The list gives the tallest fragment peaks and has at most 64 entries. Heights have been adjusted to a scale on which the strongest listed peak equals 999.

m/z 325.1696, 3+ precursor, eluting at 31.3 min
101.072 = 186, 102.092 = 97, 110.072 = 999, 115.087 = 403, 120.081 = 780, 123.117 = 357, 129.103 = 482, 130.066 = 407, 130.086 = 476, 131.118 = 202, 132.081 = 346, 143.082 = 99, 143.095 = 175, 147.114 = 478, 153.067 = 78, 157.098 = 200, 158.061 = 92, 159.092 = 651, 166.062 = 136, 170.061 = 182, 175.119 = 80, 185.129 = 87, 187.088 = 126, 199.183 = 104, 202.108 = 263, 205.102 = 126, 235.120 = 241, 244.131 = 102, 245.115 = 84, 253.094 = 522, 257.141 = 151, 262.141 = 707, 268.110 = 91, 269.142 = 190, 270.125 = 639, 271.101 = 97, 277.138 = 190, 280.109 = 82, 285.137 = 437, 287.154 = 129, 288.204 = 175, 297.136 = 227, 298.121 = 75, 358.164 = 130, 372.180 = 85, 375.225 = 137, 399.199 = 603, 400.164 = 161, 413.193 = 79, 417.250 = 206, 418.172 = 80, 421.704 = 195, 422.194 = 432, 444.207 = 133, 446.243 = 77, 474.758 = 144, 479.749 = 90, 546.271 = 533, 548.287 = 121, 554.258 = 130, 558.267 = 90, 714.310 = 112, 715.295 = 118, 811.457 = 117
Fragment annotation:
101.072,Imm-Q
110.072,Imm-H
120.081,Imm-F
129.103,y1-H2O
130.086,y1-NH3
147.114,y1
159.092,Imm-W
244.131,y2-H2O
245.115,y2-NH3
253.094,internal HD
257.141,internal FH-CO
262.141,y2
285.137,internal FH
358.164,y5-NH3++
399.199,y3
400.164,internal FHD
421.704,y6-H2O++
422.194,y6-NH3++
546.271,y4
558.267,b4-NH3
Suggested sequence: IQWFHDK
ID confidence: 90%
Calculated monoisotopic mass: 972.4818 Da | Share of listed intensity explained: 53% | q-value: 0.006 | Protein: Large ribosomal subunit protein uL15m (MRPL10, P36520) | Location: 138-144 | Observed mass: 972.487 Da | Residues the ladder does not order: I1-W3

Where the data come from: Biological source: Saccharomyces cerevisiae. The sample: material: mitochondria; genotype: fmp40 deletion; method: Orbitrap Exploris 480, DDA positive mode. Digestion was done with trypsin. For these spectra the fragmentation method was HCD.